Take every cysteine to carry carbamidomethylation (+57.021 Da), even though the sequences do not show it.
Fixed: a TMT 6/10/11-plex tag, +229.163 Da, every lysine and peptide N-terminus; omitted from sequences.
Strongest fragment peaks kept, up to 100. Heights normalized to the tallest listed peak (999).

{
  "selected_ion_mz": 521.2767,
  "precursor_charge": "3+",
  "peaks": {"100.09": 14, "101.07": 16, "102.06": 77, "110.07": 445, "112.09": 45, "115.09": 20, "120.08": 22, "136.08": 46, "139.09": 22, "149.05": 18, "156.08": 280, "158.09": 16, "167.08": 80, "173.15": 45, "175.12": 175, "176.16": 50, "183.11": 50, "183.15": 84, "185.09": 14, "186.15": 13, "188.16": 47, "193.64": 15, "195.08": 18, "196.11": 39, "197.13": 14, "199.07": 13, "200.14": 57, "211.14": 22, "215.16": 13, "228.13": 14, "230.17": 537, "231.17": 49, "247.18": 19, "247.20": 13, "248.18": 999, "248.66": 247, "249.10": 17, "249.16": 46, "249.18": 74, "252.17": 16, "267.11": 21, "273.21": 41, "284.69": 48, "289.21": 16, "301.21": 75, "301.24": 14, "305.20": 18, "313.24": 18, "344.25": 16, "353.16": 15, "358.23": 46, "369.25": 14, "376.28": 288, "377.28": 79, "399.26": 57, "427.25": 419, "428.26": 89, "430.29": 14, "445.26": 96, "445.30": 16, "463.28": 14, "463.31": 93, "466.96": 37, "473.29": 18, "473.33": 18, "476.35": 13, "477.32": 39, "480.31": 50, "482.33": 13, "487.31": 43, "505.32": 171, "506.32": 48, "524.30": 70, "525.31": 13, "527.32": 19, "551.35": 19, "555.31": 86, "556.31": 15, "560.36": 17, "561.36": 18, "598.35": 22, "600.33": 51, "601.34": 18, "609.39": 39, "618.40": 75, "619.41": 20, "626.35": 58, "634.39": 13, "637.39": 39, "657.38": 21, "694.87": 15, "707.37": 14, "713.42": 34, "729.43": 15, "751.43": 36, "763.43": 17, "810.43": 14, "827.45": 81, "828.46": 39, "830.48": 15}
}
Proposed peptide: LT(ph)LSSNCTK (confidence 40%) / LTLS(ph)SNCTK (confidence 35%) / LTLSS(ph)NCTK (confidence 15%)
The doubt is over which residue is modified.
Identified fragments for the leading candidate: y1-H2O at 358.23; y1 at 376.28; y1 isotope at 377.28; y6++ or b6++ at 463.31; y2 at 477.32; b2 at 524.30; b2 isotope at 525.31; a3 at 609.39; b4-H3PO4 at 626.35; b5-H3PO4 at 713.42; y4 at 751.43; b6-H3PO4 at 827.45; b6-H3PO4 isotope at 828.46

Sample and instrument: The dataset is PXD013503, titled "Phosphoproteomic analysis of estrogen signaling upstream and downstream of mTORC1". The analysed material came from Homo sapiens. Spectra from Q Exactive. Expect fragment mass errors of up to 0.5 m/z.